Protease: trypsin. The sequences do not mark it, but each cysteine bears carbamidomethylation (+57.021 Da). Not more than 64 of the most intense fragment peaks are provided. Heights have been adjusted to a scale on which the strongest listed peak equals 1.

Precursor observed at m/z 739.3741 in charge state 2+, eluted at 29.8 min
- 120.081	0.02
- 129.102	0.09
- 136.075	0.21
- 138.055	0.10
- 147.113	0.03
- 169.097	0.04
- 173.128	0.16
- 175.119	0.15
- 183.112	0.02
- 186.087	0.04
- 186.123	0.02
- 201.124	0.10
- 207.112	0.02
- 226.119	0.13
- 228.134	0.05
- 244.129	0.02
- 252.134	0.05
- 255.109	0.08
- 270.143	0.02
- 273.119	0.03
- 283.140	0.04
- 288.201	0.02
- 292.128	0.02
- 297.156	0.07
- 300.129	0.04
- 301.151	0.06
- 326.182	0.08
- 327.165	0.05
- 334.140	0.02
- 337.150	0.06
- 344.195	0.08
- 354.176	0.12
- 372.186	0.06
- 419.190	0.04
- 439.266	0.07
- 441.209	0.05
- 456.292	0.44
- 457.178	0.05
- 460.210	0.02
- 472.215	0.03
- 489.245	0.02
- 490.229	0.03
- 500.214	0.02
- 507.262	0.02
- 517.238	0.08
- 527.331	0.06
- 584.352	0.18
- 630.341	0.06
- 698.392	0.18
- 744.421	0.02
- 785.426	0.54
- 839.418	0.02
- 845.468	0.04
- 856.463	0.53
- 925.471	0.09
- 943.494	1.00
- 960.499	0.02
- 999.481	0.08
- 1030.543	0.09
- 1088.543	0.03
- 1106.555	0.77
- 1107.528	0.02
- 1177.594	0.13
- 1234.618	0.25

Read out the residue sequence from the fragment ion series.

In neutral form, the 2+ precursor at m/z 739.3741 has a mass of 1476.734 Da.

Starting from water plus a proton (19.018), the y series reads from the C-terminus:
y1 175.119: +156.101 = R
y2 288.201: +113.082 = L/I
y4 456.292: +168.091 = a gap that fits A + P (order open)
y5 527.331: +71.039 = A
y6 584.352: +57.021 = G
y7 698.392: +114.040 = N
y8 785.426: +87.034 = S
y9 856.463: +71.037 = A
y10 943.494: +87.031 = S
y11 1106.555: +163.061 = Y
y12 1177.594: +71.039 = A
y13 1234.618: +57.024 = G
The gap from the last y ion to the whole peptide (MH+) is 243.12, which corresponds to a gap that fits D + K, or R + S (order open)

b series | from N-terminus | start H+ (1.007):
b(n) 244.129: +243.122 = a gap that fits D + K, or R + S (order open)
b(n) 301.151: +57.022 = G
b(n) 372.186: +71.035 = A

What the steps support is (243.122 Da)GAYSASNGA(168.091 Da)LR; they leave the rest open. I and L are not distinguished.

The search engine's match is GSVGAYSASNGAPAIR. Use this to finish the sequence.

GSV accounts for the 243.122 gap (calc. 243.122).
PA accounts for the 168.091 gap (calc. 168.090).
Peptide mass: 1476.732 Da (calculated).

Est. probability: 99%
Fragment ions: y1 175.119 | y2 288.201 | y4 456.292 | y5 527.331 | y6 584.352 | y7 698.392 | y8 785.426 | y9 856.463 | y10 943.494 | y11 1106.555 | y12 1177.594 | y13 1234.618 | b3 244.129 | b4 301.151 | b5 372.186 | y4-NH3 439.266 | y11-H2O 1088.543 | b3-H2O 226.119 | b4-H2O 283.140 | b5-H2O 354.176 | b6-H2O 517.238 | a5 344.195 | int. AP 169.097 | int. VGA 228.134 | int. ASN-H2O 255.109 | int. ASN 273.119 | int. GAY 292.128 | int. GAPA 297.156 | imm Y 136.075